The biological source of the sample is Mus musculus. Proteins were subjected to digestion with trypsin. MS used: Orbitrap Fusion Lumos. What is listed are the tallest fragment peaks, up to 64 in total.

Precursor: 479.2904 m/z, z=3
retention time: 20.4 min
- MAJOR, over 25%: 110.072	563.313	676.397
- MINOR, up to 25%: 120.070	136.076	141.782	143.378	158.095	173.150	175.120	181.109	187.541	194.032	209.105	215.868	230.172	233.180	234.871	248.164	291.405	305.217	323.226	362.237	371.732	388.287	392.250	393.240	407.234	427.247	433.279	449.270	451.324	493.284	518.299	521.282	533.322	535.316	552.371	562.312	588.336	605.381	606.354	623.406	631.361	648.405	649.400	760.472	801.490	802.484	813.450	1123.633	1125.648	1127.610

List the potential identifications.
[TMTpro]-SGNIHATK[TMTpro] (0.99)

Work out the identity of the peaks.
mz,ion
451.324,y1+
552.371,y2+
623.406,y3+
760.472,y4+
392.250,b1+
449.270,b2+
563.313,b3+
676.397,b4+
813.450,b5+
407.234,b5++
493.284,b7++
371.732,y4-H2O++
535.316,a3+
648.405,a4+
181.109,int. HA-CO
209.105,int. HA
110.072,imm. H
305.217,whole tag